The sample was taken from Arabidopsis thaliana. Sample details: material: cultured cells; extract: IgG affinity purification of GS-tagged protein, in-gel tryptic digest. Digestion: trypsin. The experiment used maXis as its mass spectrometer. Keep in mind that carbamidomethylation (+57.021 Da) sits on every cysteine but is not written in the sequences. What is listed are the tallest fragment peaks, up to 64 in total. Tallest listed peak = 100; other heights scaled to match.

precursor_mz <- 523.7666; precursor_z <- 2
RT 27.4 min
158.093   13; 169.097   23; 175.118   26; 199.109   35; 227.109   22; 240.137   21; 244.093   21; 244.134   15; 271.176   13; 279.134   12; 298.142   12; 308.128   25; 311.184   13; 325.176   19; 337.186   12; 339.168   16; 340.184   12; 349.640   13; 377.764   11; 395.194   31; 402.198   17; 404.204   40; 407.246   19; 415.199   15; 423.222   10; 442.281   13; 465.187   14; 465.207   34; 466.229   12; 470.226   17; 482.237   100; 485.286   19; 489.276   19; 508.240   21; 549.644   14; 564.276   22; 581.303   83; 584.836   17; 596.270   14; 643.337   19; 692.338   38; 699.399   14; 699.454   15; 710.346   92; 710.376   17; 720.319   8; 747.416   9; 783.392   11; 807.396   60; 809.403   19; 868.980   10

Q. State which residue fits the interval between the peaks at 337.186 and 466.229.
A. The two peaks differ by 129.043; this matches glutamate (E), residue mass 129.043.

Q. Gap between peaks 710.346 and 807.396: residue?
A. Observed 97.050, residue mass 97.053, matched to proline (P).

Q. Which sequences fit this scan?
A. [-17.0265]-QKPEVSGYR (very high, 99%)

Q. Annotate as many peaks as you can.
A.
175.118	y1
482.237	y4
581.303	y5
710.346	y6
807.396	y7
404.204	y7++
240.137	b2
337.186	b3
466.229	b4
158.093	y1-NH3
465.207	y4-NH3
564.276	y5-NH3
395.194	y7-H2O++
470.226	PEVSG internal

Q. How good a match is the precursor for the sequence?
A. Since the calculated m/z is 523.7669, the error works out to -0.6 ppm.